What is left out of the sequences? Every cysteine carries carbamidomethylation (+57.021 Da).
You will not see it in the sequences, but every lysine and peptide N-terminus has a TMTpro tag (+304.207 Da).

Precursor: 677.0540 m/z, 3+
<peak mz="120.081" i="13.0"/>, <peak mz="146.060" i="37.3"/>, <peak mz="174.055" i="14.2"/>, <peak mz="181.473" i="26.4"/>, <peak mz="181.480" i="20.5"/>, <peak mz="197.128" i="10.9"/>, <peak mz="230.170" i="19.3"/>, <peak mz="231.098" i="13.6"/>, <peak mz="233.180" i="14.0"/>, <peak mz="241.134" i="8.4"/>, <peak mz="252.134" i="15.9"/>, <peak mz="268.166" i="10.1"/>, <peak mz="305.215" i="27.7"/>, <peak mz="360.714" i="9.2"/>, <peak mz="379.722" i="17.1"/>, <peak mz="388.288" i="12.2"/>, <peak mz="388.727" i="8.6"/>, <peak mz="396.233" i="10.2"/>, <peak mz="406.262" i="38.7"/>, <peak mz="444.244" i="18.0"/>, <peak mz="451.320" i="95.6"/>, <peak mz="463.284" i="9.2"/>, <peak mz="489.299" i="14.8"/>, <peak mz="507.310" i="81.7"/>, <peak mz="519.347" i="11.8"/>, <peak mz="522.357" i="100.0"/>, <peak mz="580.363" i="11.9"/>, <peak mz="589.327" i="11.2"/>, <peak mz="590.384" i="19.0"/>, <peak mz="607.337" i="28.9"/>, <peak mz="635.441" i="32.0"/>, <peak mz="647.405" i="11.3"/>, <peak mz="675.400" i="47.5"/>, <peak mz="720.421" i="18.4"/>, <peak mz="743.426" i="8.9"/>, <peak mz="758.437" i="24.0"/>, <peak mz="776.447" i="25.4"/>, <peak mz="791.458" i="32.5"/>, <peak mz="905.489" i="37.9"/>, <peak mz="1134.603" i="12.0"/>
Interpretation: GASSIAITALMEEK
Certainty: 0.85
Modified residues: only the fixed ones
Chemical formula: C76[13C]14H155N17[15N]4O28S
Theoretical neutral mass: 2028.1422 Da
Precursor error: -1.0 ppm
Explained intensity: 23%
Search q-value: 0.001
Organism: Mus musculus
Peak labels:
<peak mz="120.081" i="13.0"/> none, <peak mz="146.060" i="37.3"/> none, <peak mz="174.055" i="14.2"/> none, <peak mz="181.473" i="26.4"/> none, <peak mz="181.480" i="20.5"/> none, <peak mz="197.128" i="10.9"/> none, <peak mz="230.170" i="19.3"/> none, <peak mz="231.098" i="13.6"/> none, <peak mz="233.180" i="14.0"/> none, <peak mz="241.134" i="8.4"/> none, <peak mz="252.134" i="15.9"/> none, <peak mz="268.166" i="10.1"/> none, <peak mz="305.215" i="27.7"/> intact tag, <peak mz="360.714" i="9.2"/> none, <peak mz="379.722" i="17.1"/> none, <peak mz="388.288" i="12.2"/> none, <peak mz="388.727" i="8.6"/> none, <peak mz="396.233" i="10.2"/> none, <peak mz="406.262" i="38.7"/> none, <peak mz="444.244" i="18.0"/> none, <peak mz="451.320" i="95.6"/> y1, <peak mz="463.284" i="9.2"/> none, <peak mz="489.299" i="14.8"/> none, <peak mz="507.310" i="81.7"/> none, <peak mz="519.347" i="11.8"/> none, <peak mz="522.357" i="100.0"/> none, <peak mz="580.363" i="11.9"/> y2, <peak mz="589.327" i="11.2"/> b4-H2O, <peak mz="590.384" i="19.0"/> none, <peak mz="607.337" i="28.9"/> b4, <peak mz="635.441" i="32.0"/> none, <peak mz="647.405" i="11.3"/> none, <peak mz="675.400" i="47.5"/> none, <peak mz="720.421" i="18.4"/> b5, <peak mz="743.426" i="8.9"/> none, <peak mz="758.437" i="24.0"/> none, <peak mz="776.447" i="25.4"/> none, <peak mz="791.458" i="32.5"/> b6, <peak mz="905.489" i="37.9"/> none, <peak mz="1134.603" i="12.0"/> none

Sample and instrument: Species listed for the study: Homo sapiens and Mus musculus. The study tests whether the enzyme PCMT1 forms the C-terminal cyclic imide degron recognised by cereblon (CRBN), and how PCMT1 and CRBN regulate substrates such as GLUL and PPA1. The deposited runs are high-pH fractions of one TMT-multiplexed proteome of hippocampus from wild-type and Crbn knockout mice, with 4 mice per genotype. The sample: run type: fraction series; material: hippocampus; tmt channels: wild type and Crbn knockout mice (4 each); fraction: 14. The peptides come from proteins digested with trypsin. Acquisition: HCD on Orbitrap Eclipse.